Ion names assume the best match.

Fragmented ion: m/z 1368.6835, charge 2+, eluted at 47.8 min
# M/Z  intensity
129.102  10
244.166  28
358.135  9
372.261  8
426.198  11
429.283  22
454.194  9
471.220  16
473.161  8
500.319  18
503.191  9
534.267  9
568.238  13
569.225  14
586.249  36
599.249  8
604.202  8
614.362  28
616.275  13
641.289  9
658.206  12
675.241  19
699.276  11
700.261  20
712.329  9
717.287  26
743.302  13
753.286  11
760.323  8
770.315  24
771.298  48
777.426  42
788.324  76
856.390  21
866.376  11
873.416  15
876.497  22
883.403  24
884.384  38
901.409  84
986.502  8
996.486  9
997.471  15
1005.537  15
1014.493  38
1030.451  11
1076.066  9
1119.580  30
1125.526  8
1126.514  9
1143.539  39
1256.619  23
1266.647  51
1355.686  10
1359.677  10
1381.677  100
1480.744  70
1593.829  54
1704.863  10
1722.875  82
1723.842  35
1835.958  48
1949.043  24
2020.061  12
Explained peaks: 244.166 is y2 +PK, 372.261 is y3 +K, 429.283 is y4 +G, 500.319 is y5 +A, 614.362 is y6 +N, 777.426 is y7 +Y, 876.497 is y8 +V, 1005.537 is y9 +E, 1119.580 is y10 +N, 1266.647 is y11 +F, 1381.677 is y12 +D, 1480.744 is y13 +V, 1593.829 is y14 +L, 1722.875 is y15 +E, 1835.958 is y16 +I, 1949.043 is y17 +L, 2020.061 is y18 +A, 1076.066 is y19^2 +M, 471.220 is b5, 586.249 is b6 +D, 717.287 is b7 +M, 788.324 is b8 +A, 901.409 is b9 +L, 1014.493 is b10 +I, 1143.539 is b11 +E, 1256.619 is b12 +L, 1355.686 is b13 +V, 129.102 is y1-18, 1704.863 is y15-18, 454.194 is b5-17, 568.238 is b6-18, 569.225 is b6-17, 699.276 is b7-18, 700.261 is b7-17, 770.315 is b8-18, 771.298 is b8-17, 883.403 is b9-18, 884.384 is b9-17, 996.486 is b10-18, 997.471 is b10-17, 1125.526 is b11-18, 1126.514 is b11-17, 873.416 is a9, 986.502 is a10, 1359.677 is precursor-18^2, 358.135 is int GDNA
Candidates, best first:
1) LGDNADMALIELVDFNEVYNAGKPK: near certain
Modified residues: none
Calculated monoisotopic mass: 2735.3476 Da
Share of listed intensity explained: 85%
Bond coverage: 19 of 24
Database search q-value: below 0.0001
From protein: Large ribosomal subunit protein bL17 (rplQ, F0RF19)
Protein positions: 111-135
Stretches of unproven order: L1-A5, P24-K25

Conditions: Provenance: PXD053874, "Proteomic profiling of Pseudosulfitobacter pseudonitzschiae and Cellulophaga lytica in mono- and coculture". Organisms in this study: Cellulophaga lytica and Pseudosulfitobacter pseudonitzschiae. Sample details: material: cells from agar colonies; medium: RMAR agar (1.2% agar). Proteolytic enzyme: trypsin. Precursors were fragmented using HCD; instrument: Orbitrap Exploris 480.